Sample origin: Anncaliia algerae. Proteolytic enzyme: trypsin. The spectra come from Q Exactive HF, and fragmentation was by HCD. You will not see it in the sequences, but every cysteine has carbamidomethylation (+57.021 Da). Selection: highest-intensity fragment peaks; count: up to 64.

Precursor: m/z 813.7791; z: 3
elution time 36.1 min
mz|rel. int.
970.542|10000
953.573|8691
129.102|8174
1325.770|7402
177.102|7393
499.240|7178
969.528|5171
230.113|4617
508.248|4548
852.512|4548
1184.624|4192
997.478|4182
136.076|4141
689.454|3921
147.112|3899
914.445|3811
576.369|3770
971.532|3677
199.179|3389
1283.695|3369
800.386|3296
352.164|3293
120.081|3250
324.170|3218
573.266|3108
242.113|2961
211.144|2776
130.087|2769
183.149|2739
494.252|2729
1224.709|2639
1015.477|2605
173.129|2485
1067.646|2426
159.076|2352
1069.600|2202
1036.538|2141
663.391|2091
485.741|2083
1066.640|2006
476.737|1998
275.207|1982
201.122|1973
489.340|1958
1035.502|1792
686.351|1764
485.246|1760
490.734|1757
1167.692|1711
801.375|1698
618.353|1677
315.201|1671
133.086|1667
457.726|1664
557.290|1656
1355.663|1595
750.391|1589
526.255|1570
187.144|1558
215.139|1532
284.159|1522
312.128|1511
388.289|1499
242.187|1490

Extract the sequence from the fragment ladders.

The precursor sits at m/z 813.7791 with charge 3+, so the neutral mass is 2438.315 Da.

y ladder, starting at 19.018 for water plus a proton, read from the C-terminus:
y1 147.112: +128.094 = K
y2 275.207: +128.095 = K
y3 388.289: +113.082 = L/I
y4 489.340: +101.051 = T
y5 576.369: +87.029 = S
y6 689.454: +113.085 = L/I
y7 852.512: +163.058 = Y
y8 953.573: +101.061 = T
y9 1066.640: +113.067 = L/I
y10 1167.692: +101.052 = T
y11 1224.709: +57.017 = G
y12 1325.770: +101.061 = T
Beyond the last y ion, up to the whole peptide (MH+): 1113.55 = a gap that this step does not resolve

Reading from the N-terminal end, the b series starts at a proton (1.007):
b2 211.144: +210.137 = possibly L/I + P (order not shown)
b ion 573.266: +362.122 = a gap that this step does not resolve
b ion 686.351: +113.085 = L/I
b ion 800.386: +114.035 = N
b ion 914.445: +114.059 = N
b ion 1015.477: +101.032 = T

Between the cleavages of b 1015.477 and y 1325.770, by the precursor mass: 99.08 = V

That gives [gap 210.137][gap 362.122]LNNTVTGTLTYLSTLKK; these steps do not settle the rest. L is written for L/I.

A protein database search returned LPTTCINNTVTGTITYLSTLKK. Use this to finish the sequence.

210.137 = LP (calculated 210.137)
362.122 = TTC(cam) (calculated 362.126)
Peptide mass: 2438.309 Da (calculated).

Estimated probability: 95%
Fragment annotation: 129.10 y1-H2O, 130.09 y1-NH3, 136.08 Imm-Y, 147.11 y1, 183.15 a2, 211.14 b2, 275.21 y2, 388.29 y3, 489.34 y4, 573.27 b5, 576.37 y5, 663.39 y12++, 686.35 b6, 689.45 y6, 800.39 b7, 852.51 y7, 914.45 b8, 953.57 y8, 997.48 b9-H2O, 1015.48 b9, 1066.64 y9, 1067.65 y9 isotope, 1167.69 y10, 1224.71 y11, 1325.77 y12, 1355.66 b13-H2O